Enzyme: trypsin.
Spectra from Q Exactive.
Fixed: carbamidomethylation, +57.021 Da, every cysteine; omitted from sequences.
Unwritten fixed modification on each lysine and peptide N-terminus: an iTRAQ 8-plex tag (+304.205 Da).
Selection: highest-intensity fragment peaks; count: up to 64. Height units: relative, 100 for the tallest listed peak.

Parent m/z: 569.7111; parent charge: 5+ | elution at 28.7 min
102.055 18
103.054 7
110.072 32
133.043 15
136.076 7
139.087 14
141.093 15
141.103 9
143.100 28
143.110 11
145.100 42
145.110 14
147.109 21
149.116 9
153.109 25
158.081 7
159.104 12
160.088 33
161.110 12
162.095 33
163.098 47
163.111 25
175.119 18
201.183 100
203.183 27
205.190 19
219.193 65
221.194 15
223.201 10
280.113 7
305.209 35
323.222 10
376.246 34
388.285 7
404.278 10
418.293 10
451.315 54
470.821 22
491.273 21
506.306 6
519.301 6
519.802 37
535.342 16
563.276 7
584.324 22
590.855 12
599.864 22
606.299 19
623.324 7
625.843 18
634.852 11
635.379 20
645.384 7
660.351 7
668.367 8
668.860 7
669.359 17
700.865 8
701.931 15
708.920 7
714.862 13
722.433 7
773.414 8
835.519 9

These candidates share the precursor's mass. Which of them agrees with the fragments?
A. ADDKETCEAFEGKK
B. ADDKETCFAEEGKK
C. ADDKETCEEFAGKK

Candidate B, ADDKETCFAEEGKK.

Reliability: near certain, 99%
Fragment annotation: 451.315 = y1 | 470.821 = y3++ | 535.342 = y4++ | 599.864 = y5++ | 635.379 = y6++ | 708.920 = y7++ | 376.246 = b1 | 491.273 = b2 | 606.299 = b3 | 519.802 = b4++ | 584.324 = b5++ | 634.852 = b6++ | 714.862 = b7++ | 590.855 = y5-H2O++ | 625.843 = b6-H2O++ | 102.055 = imm(E) | 133.043 = imm(C(cam)) | 305.209 = cleaved tag